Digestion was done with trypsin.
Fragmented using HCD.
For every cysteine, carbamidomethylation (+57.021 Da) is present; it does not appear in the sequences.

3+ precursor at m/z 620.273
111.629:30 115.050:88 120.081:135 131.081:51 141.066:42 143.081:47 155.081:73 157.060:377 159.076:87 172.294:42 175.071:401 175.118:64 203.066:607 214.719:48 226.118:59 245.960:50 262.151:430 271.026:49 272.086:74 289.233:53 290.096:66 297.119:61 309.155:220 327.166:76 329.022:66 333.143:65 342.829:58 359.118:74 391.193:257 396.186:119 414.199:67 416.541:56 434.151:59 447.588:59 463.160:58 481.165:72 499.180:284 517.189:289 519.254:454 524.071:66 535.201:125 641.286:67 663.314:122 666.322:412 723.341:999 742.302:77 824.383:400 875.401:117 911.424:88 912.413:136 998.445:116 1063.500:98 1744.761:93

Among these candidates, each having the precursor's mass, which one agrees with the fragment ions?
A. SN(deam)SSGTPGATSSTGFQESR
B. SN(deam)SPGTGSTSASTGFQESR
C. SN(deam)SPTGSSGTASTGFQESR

Chosen: A (SN(deam)SSGTPGATSSTGFQESR).

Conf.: 0.99
Fragment ions:
ion	m/z
y6	723.34
b2	203.07
y4	519.25
y2	262.15
y5	666.32
a2	175.07
y7	824.38
b6-H2O	517.19
y3	391.19
imm. F	120.08
b6	535.20
y9	998.45
y8	911.42
int(GT)	159.08
b9-H2O	742.30
int(TPGA)	327.17
b4-H2O	359.12
b3-H2O	272.09
int(PG)	155.08
int(PGATS)	414.20
b3	290.10
int(SSGT)	333.14
y1	175.12
int(PGA)	226.12
b5	434.15
int(GT-CO)	131.08
int(GT-H2O)	141.07